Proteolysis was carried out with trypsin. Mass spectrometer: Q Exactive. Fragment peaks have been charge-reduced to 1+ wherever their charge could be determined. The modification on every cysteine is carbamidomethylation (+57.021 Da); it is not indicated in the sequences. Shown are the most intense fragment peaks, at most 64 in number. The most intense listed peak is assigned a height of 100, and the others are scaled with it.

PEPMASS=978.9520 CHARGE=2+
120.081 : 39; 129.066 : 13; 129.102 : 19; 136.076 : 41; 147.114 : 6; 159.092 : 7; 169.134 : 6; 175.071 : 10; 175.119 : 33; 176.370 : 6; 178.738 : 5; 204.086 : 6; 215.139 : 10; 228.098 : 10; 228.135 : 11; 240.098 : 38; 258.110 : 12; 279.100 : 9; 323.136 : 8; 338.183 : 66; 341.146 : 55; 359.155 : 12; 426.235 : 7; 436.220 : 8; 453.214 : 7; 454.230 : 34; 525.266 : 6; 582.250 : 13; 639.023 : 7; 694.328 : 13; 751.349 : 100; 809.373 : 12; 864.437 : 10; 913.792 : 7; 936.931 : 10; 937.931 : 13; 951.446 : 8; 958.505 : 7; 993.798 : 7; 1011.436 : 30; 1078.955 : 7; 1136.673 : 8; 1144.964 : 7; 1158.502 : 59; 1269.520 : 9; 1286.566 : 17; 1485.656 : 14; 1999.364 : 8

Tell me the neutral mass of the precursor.
Evaluating 2 × (m/z − 1.00728) gives 1955.889 Da.

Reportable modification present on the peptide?
No, none to report.

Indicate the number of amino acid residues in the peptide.
Residues: 16.

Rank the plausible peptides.
EQTLAQQFSDQVEDYR (prob. 0.99)

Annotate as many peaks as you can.
120.081 immonium F, 136.076 immonium Y, 175.119 y1, 215.139 TL internal, 228.135 QV internal, 240.098 b2-18, 258.110 b2, 338.183 y2, 341.146 b3-18, 359.155 b3, 453.214 y3, 454.230 b4-18, 525.266 b5-18, 582.250 y4, 809.373 y6, 1011.436 y8, 1158.502 y9, 1286.566 y10, 1485.656 y12

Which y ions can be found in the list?
y1, y2, y3, y4, y6, y8, y9, y10 and y12.

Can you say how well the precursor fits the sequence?
Against the calculated m/z of 978.9503, the error is +1.7 ppm.